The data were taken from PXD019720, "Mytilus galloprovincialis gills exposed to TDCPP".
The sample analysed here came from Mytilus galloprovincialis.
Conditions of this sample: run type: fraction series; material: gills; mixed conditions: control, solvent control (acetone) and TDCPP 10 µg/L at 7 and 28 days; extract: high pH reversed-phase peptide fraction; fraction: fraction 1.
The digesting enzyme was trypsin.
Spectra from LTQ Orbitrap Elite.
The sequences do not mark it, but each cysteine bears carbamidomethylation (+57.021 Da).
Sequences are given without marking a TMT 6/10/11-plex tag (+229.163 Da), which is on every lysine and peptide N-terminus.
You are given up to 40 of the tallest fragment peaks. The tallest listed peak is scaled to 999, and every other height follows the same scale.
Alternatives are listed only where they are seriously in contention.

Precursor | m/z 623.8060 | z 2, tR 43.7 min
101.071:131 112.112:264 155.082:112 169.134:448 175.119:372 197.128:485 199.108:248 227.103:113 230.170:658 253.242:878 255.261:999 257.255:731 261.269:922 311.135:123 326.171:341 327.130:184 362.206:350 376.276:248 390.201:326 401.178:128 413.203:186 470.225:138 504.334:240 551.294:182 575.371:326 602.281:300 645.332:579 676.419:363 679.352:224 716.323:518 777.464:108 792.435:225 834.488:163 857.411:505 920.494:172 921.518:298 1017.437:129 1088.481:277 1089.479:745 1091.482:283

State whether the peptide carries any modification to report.
No modifications to list.

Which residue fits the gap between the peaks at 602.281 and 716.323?
Delta = 114.042; match: asparagine (N) (residue mass 114.043).

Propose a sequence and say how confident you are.
1. CPDNINER, 0.95

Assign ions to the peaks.
175.119 y1; 230.170 cleaved tag; 327.130 internal PDN; 362.206 a1; 390.201 b1; 401.178 y3-NH3; 602.281 b3; 645.332 y5; 716.323 b4; 857.411 y7

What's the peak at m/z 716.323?
The signal at m/z 716.323 corresponds to b4, namely the first 4 residues (CPDN), charge 1+.